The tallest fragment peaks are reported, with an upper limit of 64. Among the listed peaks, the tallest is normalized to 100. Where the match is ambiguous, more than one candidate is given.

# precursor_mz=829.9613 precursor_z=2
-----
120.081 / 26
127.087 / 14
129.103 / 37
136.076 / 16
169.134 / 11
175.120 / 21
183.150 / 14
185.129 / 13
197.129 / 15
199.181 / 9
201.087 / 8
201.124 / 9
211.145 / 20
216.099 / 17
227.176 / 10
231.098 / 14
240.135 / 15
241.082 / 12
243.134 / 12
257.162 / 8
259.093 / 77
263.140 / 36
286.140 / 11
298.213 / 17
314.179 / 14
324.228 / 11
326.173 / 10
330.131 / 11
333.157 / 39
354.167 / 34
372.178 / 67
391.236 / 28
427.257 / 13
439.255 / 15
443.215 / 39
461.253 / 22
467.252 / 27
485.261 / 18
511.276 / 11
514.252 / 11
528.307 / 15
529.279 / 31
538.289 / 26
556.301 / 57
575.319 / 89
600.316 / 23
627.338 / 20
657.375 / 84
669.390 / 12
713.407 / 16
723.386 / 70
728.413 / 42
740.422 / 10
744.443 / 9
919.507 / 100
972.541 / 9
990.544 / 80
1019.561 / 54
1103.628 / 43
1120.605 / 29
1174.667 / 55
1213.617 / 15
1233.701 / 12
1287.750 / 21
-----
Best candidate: TNPLLTPFSLPPFSK
Probability correct: 90%
Mods: none; Elemental formula: C80H123N17O21; Monoisotopic mass: 1657.9079 Da; Explained intensity: 16%; Bonds covered: 5 of 14; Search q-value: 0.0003; Order taken from the database: T1-N2, P3-L4, P7-L10, P11-K15
Assigned peaks:
-----
120.081 / 26 <F immonium>
127.087 / 14 <none>
129.103 / 37 <y1-H2O>
136.076 / 16 <none>
169.134 / 11 <none>
175.120 / 21 <none>
183.150 / 14 <none>
185.129 / 13 <none>
197.129 / 15 <none>
199.181 / 9 <none>
201.087 / 8 <none>
201.124 / 9 <none>
211.145 / 20 <none>
216.099 / 17 <b2>
227.176 / 10 <none>
231.098 / 14 <none>
240.135 / 15 <none>
241.082 / 12 <none>
243.134 / 12 <none>
257.162 / 8 <none>
259.093 / 77 <none>
263.140 / 36 <none>
286.140 / 11 <none>
298.213 / 17 <none>
314.179 / 14 <none>
324.228 / 11 <none>
326.173 / 10 <none>
330.131 / 11 <none>
333.157 / 39 <none>
354.167 / 34 <none>
372.178 / 67 <none>
391.236 / 28 <none>
427.257 / 13 <none>
439.255 / 15 <none>
443.215 / 39 <none>
461.253 / 22 <none>
467.252 / 27 <none>
485.261 / 18 <none>
511.276 / 11 <none>
514.252 / 11 <none>
528.307 / 15 <none>
529.279 / 31 <none>
538.289 / 26 <none>
556.301 / 57 <none>
575.319 / 89 <y5>
600.316 / 23 <none>
627.338 / 20 <none>
657.375 / 84 <none>
669.390 / 12 <none>
713.407 / 16 <y13-H2O++>
723.386 / 70 <none>
728.413 / 42 <none>
740.422 / 10 <none>
744.443 / 9 <none>
919.507 / 100 <none>
972.541 / 9 <none>
990.544 / 80 <none>
1019.561 / 54 <y9>
1103.628 / 43 <none>
1120.605 / 29 <y10>
1174.667 / 55 <none>
1213.617 / 15 <none>
1233.701 / 12 <y11>
1287.750 / 21 <none>
-----

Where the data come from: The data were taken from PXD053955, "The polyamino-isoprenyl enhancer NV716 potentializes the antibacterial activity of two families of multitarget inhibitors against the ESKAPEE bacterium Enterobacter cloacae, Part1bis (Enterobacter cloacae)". The origin of the sample is Enterobacter cloacae. Recorded for this sample: strain: ATCC 23355; material: cell lysate; extract: streptavidin enrichment of click-labelled proteins. The proteins had been digested by trypsin. Run on Q Exactive Plus. Fragments with a clear isotope pattern were recalculated as singly charged ions.